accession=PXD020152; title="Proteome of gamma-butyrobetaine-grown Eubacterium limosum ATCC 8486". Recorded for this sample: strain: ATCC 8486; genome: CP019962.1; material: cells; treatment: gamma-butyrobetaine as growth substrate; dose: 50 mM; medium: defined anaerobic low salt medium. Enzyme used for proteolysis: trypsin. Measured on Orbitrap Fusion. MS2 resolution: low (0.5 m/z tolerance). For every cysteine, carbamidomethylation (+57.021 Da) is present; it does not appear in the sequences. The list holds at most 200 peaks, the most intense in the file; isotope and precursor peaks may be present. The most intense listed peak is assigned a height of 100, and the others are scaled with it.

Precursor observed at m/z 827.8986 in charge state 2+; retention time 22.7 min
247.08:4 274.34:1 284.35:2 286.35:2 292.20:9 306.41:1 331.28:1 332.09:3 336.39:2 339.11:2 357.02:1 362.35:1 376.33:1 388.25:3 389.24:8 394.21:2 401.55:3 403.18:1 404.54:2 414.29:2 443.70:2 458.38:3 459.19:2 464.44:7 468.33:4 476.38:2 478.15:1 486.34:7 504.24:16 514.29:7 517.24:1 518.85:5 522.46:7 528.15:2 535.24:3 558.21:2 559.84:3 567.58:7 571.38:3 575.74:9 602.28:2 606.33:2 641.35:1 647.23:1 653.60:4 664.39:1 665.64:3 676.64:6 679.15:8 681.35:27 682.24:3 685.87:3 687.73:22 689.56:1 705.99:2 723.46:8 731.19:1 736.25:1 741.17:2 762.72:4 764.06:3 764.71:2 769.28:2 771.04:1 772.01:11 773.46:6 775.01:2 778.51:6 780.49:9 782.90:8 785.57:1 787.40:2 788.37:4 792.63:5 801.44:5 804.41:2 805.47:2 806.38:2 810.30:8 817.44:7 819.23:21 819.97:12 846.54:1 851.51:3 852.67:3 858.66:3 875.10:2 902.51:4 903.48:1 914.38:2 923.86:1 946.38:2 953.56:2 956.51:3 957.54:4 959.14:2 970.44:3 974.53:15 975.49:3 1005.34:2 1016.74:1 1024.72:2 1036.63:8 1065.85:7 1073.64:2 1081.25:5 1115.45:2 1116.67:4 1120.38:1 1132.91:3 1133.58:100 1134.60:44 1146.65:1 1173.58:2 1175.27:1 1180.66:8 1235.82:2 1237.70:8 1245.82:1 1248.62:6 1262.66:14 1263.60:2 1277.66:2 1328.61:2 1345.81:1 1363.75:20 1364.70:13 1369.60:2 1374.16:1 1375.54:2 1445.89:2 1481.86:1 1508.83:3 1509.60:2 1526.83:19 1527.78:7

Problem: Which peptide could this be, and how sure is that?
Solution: KYTEPNAAVGCGPYK - 0.99

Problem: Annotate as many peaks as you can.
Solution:
| m/z | ion |
|---|---|
| 464.44 | y4 |
| 681.35 | y6 +GC |
| 780.49 | y7 +V |
| 851.51 | y8 +A |
| 1036.63 | y10 +NA |
| 518.85 | y10^2+ |
| 1133.58 | y11 +P |
| 1262.66 | y12 +E |
| 1363.75 | y13 +T |
| 1526.83 | y14 +Y |
| 764.06 | y14^2+ |
| 292.20 | b2 +KY |
| 522.46 | b4 +TE |
| 974.53 | b9 |
| 1248.62 | b12 +GCG |
| 389.24 | y3-H2O |
| 606.33 | y5-H2O |
| 1116.67 | y11-NH3 |
| 504.24 | b4-H2O |
| 956.51 | b9-H2O |
| 957.54 | b9-NH3 |
| 1173.58 | b11-H2O |
| 1328.61 | b13-NH3 |
| 819.23 | parent-H2O^2+ |
| 682.24 | y6 isotope |
| 975.49 | b9 isotope |
| 1134.60 | y11 isotope |
| 1263.60 | y12 isotope |
| 1364.70 | y13 isotope |
| 1527.78 | y14 isotope |

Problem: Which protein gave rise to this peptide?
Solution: ABC transporter substrate-binding protein (PTZ04_10060, A0ABT5URK6), residues 190 to 204; the same sequence is also encoded elsewhere (other genes: 1).

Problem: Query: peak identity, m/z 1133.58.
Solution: Identity of m/z 1133.58: y11 - the last 11 residues (PNAAVGCGPYK), charge 1+.